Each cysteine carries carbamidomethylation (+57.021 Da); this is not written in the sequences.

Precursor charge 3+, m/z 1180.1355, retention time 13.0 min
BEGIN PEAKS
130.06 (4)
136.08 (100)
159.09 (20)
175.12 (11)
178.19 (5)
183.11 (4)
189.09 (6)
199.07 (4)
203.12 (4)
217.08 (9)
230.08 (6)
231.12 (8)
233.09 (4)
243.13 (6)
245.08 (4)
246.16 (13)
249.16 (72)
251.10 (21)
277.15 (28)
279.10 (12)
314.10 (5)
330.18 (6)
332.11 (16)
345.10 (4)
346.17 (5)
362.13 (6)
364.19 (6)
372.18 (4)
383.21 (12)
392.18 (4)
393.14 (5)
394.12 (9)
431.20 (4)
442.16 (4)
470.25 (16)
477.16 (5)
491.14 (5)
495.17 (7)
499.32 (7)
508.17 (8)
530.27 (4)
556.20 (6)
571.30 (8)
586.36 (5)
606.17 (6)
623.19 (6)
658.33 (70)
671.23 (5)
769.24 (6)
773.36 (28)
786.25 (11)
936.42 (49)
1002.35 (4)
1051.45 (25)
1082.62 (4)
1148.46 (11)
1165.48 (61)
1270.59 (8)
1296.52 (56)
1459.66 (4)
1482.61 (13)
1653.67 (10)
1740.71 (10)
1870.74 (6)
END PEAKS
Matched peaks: 175.12 [y1 +R] | 246.16 [y2 +A] | 383.21 [y3 +H] | 470.25 [y4 +S] | 571.30 [y5 +T] | 658.33 [y6 +S] | 773.36 [y7 +D] | 936.42 [y8 +Y] | 1051.45 [y9 +D] | 1165.48 [y10 +N] | 1296.52 [y11 +M] | 1482.61 [y12 +W] | 1653.67 [y14 +GN] | 1740.71 [y15 +S] | 277.15 [b2 +LY] | 364.19 [b3 +S] | 1148.46 [y10-17] | 346.17 [b3-18] | 249.16 [a2] | 189.09 [internal ST] | 199.07 [internal SE-18] | 217.08 [internal SE] | 230.08 [internal DN] | 233.09 [internal YS-18] | 243.13 [internal LE] | 245.08 [internal ED] | 251.10 [internal YS] | 279.10 [internal DY] | 314.10 [internal SED-18] | 332.11 [internal SED] | 345.10 [internal DDN] | 392.18 [internal DYL] | 393.14 [internal DNY] | 394.12 [internal DYD] | 442.16 [internal YDY] | 495.17 [internal YSED] | 508.17 [internal YDDN] | 556.20 [internal NYDY] | 136.08 [Imm-Y] | 159.09 [Imm-W]
Peptide matches:
1) LYSEDYDDNYDYLESGNWMNDYDSTSHAR, probability 0.99
Modified residues: none | Formula: C152H204N38O59S | Monoisotopic mass: 3537.3852 Da | Matched intensity: 85% | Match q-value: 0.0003 | Precursor neutral mass: 3537.385 Da

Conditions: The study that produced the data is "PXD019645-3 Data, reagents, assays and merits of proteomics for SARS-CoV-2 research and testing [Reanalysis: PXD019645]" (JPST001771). Experimental condition: material: cells. The digestion used trypsin. Which instrument? Orbitrap Fusion Lumos.